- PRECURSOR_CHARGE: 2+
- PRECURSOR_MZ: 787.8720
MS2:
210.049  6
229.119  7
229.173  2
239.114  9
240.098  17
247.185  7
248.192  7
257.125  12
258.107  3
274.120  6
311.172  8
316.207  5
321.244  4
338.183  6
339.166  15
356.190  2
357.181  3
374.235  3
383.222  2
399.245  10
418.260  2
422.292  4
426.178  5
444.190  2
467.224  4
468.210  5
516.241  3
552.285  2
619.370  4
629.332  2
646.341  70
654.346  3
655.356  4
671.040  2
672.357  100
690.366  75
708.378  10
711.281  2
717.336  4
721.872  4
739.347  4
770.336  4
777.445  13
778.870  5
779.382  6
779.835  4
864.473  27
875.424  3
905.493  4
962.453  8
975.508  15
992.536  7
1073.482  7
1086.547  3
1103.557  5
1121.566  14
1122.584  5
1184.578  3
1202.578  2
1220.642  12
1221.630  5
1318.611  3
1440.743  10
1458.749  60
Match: QQVEQSSAS(+79.97)QTGIK(+4.03) (prob. 0.95)
Calculated mass: 1573.7287 Da; Intensity explained: 28%; Cleavages seen: 7 of 13; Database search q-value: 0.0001; Taxon: Homo sapiens; Neutral mass: 1573.729 Da; Order not shown by the fragments: E4-Q5, S7-A8, S9-Q10, G12-K14
Peaks accounted for:
321.244  y3
422.292  y4
717.336  y6
875.424  y8
962.453  y9
1318.611  y12
257.125  b2
356.190  b3
619.370  y6-98
777.445  y8-98
864.473  y9-98
992.536  y10-98
1073.482  y10-17
1121.566  y11-98
1220.642  y12-98
239.114  b2-18
240.098  b2-17
338.183  b3-18
339.166  b3-17
467.224  b4-18
468.210  b4-17
770.336  b7-17
778.870  parent-18^2+

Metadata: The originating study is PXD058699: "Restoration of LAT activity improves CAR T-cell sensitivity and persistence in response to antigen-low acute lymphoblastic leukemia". The biological source of the sample is Homo sapiens. Digestion of the proteins employed trypsin. Acquisition instrument: Q Exactive HF-X. Where isotope peaks gave a fragment's charge, it was converted to its singly charged m/z.